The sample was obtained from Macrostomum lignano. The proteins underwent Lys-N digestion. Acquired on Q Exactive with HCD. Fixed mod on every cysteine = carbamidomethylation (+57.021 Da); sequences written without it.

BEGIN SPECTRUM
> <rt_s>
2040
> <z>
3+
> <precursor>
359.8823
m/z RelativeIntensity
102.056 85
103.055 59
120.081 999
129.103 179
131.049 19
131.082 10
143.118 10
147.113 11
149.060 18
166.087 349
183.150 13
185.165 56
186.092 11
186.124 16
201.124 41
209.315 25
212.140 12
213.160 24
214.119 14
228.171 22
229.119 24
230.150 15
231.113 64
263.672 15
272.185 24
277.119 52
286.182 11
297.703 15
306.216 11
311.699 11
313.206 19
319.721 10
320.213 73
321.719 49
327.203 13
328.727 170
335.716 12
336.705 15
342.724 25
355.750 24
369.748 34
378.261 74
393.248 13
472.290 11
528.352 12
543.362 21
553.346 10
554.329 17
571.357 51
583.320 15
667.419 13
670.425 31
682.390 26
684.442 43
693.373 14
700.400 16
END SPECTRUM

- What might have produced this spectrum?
  KTKNVLVEF
P(correct): 0.99

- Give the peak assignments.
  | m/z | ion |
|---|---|
| 166.087 | y1 |
| 230.150 | b2 |
| 472.290 | b4 |
| 571.357 | b5 |
| 286.182 | b5++ |
| 684.442 | b6 |
| 342.724 | b6++ |
| 277.119 | y2-H2O |
| 212.140 | b2-H2O |
| 553.346 | b5-H2O |
| 554.329 | b5-NH3 |
| 667.419 | b6-NH3 |
| 543.362 | a5 |
| 185.165 | internal VL-CO |
| 186.124 | internal NV-CO |
| 201.124 | internal VE-CO |
| 213.160 | internal VL |
| 214.119 | internal NV |
| 229.119 | internal VE |
| 327.203 | internal NVL |
| 102.056 | immonium E |
| 120.081 | immonium F |

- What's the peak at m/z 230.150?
  The peak at m/z 230.150 is assigned to b2, which represents the first 2 residues (KT), charge 1+.

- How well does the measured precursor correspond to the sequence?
  Expected m/z 359.8816; deviation +1.9 ppm.

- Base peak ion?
  The ion immonium F gives the peak at m/z 120.081; it corresponds to the immonium ion of phenylalanine.

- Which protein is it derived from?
  Protein disulfide-isomerase (A0A1I8HRX2), residues 385 to 393; number of other genes with the same peptide: 1.